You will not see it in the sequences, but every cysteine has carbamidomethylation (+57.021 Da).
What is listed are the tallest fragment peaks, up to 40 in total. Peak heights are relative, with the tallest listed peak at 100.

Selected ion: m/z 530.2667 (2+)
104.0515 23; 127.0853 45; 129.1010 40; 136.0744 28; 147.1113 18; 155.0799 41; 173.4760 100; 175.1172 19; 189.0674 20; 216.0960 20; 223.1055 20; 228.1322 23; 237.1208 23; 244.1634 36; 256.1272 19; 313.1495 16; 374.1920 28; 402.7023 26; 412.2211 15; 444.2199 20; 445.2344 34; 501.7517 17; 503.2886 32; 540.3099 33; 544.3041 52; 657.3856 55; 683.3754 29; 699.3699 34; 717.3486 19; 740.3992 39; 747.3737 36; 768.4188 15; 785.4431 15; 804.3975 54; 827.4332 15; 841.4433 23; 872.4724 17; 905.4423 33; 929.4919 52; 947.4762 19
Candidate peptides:
1. GPTGPM[Oxidation]GLTGR, moderate
2. GPTGP[Oxidation]MGLTGR, very weak
From protein: Collagen alpha-1(V) chain (H4Q32_019699, A0ABQ8LLN9) | Protein's organism: Labeo rohita | Measured neutral mass: 1058.519 Da
Fragment annotation under the best match:
- 104.0515: immonium M
- 127.0853: a(2)
- 155.0799: b(2)
- 175.1172: y(1)
- 228.1322: a(3)
- 256.1272: b(3)
- 313.1495: b(4)
- 374.1920: y(7)++
- 402.7023: y(8)++
- 444.2199: y(9)-H2O++
- 501.7517: y(10)++
- 503.2886: y(5)
- 683.3754: y(7)-CH4SO
- 740.3992: y(8)-CH4SO
- 747.3737: y(7)
- 804.3975: y(8)
- 841.4433: y(9)-CH4SO
- 905.4423: y(9)

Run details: This one is from Labeo rohita. Experimental condition: material: intestine tissue; treatment: vehicle (PBS injection); time: 48 hours post infection. The digestion used trypsin. Mass spectrometer: Orbitrap Fusion. Fragmentation method: HCD.